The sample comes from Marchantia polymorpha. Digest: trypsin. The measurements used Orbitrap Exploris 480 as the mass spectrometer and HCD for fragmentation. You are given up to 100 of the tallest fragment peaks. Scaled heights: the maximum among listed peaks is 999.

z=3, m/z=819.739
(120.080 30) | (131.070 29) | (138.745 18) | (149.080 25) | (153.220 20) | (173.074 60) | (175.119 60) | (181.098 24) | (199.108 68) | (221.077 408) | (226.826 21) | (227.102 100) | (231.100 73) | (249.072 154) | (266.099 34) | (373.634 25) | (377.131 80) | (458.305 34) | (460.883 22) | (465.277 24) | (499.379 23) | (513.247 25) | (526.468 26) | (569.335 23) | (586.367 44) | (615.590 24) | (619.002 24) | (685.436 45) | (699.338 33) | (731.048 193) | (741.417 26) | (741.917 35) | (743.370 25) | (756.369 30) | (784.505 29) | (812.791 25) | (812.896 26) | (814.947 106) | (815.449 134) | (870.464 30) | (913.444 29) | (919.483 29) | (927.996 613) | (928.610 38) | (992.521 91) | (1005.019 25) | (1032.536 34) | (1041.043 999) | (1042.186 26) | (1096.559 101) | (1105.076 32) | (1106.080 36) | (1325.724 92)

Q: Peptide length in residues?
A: 21 residues.

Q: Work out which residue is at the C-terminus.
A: Arginine (R)

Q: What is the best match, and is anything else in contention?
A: C(+45.99)VQPEPEFRPPMSEVVQALVR
Probability correct: 0.99
Competing matches: none in contention

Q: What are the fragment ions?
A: 120.080 F immonium, 175.119 y1, 199.108 internal-PE-CO, 221.077 a2, 227.102 internal-PE, 249.072 b2, 377.131 b3, 458.305 y4, 569.335 y5-NH3, 586.367 y5, 685.436 y6, 741.417 y13++, 741.917 y13++ M+1, 756.369 internal-PEPEFR, 784.505 y7, 814.947 y14++, 815.449 y14++ M+1, 870.464 y15-H2O++, 919.483 y16-NH3++, 927.996 y16++, 992.521 y17++, 1032.536 y18-NH3++, 1041.043 y18++, 1096.559 y19-NH3++, 1105.076 y19++, 1325.724 y12

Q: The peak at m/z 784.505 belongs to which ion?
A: Peak at m/z 784.505, assigned y7: the last 7 residues (VVQALVR), charge 1+.